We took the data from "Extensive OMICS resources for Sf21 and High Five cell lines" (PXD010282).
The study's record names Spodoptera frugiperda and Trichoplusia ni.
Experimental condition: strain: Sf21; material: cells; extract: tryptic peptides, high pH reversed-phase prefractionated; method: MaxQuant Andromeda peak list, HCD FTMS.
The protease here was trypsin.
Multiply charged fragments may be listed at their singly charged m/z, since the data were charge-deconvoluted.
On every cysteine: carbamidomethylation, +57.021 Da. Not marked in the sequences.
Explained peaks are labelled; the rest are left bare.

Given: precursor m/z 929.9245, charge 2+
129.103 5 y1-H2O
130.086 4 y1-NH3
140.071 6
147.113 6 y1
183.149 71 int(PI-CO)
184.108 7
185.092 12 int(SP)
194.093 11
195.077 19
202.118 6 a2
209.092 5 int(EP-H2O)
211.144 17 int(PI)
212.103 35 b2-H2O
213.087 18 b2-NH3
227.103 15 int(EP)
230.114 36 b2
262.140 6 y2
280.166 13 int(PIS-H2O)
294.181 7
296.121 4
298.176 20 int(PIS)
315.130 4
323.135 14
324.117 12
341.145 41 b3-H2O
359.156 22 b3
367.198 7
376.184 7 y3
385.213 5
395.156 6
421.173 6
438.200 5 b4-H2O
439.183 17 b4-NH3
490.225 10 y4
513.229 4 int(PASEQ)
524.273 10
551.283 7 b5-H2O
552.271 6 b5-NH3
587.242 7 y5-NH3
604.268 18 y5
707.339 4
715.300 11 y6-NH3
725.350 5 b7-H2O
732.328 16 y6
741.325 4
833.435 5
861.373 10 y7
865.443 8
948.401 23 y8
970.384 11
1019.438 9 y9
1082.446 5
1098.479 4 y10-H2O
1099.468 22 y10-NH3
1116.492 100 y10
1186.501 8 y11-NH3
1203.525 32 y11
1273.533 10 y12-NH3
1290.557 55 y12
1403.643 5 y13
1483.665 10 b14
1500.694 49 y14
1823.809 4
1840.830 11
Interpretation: QTEPISSPASEQNNNDK, probability 99%
PTMs: none | Calculated monoisotopic mass: 1857.8341 Da | Precursor mass error: +0.2 ppm | Share of listed intensity explained: 82% | Bond coverage: 15 of 16 | Measured neutral mass: 1857.834 Da | Order not shown by the fragments: Q1-T2